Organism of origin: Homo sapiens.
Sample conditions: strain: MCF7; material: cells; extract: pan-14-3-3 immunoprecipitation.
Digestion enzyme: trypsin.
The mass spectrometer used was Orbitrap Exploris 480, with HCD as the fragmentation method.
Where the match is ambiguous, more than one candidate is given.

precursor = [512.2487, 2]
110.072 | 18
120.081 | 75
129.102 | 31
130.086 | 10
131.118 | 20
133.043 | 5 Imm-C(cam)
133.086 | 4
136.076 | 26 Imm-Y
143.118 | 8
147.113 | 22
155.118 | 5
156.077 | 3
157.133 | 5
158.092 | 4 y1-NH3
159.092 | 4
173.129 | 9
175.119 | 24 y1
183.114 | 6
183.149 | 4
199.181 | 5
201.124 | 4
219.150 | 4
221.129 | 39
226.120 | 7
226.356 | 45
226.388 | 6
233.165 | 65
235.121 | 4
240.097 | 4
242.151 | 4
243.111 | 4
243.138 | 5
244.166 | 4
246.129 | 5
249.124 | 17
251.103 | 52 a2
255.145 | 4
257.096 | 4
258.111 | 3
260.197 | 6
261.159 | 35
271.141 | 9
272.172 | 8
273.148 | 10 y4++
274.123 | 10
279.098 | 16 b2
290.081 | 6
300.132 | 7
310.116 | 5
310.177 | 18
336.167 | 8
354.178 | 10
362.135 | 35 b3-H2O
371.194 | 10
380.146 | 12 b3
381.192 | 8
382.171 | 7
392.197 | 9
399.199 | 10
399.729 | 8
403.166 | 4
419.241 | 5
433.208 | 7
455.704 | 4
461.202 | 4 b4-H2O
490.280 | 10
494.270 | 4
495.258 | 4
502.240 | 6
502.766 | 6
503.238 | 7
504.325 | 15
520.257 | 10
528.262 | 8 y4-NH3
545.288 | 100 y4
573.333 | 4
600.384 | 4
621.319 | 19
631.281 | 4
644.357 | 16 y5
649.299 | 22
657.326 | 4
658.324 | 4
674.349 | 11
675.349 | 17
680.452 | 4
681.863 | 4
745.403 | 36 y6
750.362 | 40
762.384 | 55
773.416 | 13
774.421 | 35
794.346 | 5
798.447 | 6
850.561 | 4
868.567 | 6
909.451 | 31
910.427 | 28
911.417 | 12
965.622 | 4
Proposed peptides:
- DYTVPLC[Carbamidomethyl]R (0.95)
Modified residues: carbamidomethylation on C7 | Formula: C44H70N12O14S | Monoisotopic mass: 1022.4855 Da | Error: -2.6 ppm | Intensity explained: 25% | Bond coverage: 4 of 7 | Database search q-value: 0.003 | Measured neutral mass: 1022.483 Da | Stretches of unproven order: D1-Y2, P5-C7